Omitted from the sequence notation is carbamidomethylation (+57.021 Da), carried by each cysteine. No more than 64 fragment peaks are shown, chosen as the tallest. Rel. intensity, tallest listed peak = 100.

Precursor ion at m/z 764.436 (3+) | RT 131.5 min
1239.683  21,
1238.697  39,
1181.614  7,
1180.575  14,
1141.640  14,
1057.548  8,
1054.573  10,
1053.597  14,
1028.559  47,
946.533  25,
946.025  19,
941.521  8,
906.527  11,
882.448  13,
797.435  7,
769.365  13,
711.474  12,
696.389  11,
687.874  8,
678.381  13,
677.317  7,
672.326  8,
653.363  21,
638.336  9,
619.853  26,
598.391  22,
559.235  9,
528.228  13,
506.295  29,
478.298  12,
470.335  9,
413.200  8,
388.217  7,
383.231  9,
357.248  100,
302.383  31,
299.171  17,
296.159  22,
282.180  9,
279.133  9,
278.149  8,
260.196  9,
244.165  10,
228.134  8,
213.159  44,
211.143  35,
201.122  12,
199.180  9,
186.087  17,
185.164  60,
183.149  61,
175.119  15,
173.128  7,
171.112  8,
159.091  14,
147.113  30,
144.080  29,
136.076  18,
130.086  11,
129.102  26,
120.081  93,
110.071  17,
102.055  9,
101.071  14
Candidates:
1. VISTPPTPIFPISDDIGAIPIK, probability 0.99
Chemical formula: C108H175N23O31
Theoretical neutral mass: 2290.2824 Da
Matched intensity: 72%
Neutral mass: 2290.286 Da
Order taken from the database: V1-I2, S3-T4, P5-T7, P8-I9, G17-A18
Fragment ions: 120.081: imm. F, 129.102: y1-H2O+, 130.086: y1-NH3+, 147.113: y1+, 171.112: int(IG), 173.128: int(IS-CO), 183.149: int(PI-CO), 185.164: a2+, 201.122: int(IS), 211.143: int(PI), 213.159: b2+, 260.196: y2+, 278.149: int(TPP-H2O), 282.180: b3-H2O+, 296.159: int(TPP), 357.248: y3+, 383.231: b4-H2O+, 413.200: int(PISD), 470.335: y4+, 506.295: int(PPTPI), 528.228: int(PISDD), 598.391: y6+, 619.853: y12++, 653.363: int(PPTPIF), 678.381: b7-H2O+, 696.389: b7+, 711.474: y7+, 906.527: b9+, 941.521: y9+, 946.025: y18++, 946.533: y18++ isotope, 1028.559: y10+, 1053.597: b10+, 1141.640: y11+, 1238.697: y12+, 1239.683: y12+ isotope

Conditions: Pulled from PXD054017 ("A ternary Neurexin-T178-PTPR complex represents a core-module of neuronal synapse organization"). Organisms in this study: Mus musculus and Rattus norvegicus. Sample conditions: material: brain membrane fraction; treatment: none (input membranes); method: Q Exactive HF-X, HCD top25. Proteolysis was carried out with trypsin. Fragmentation by HCD.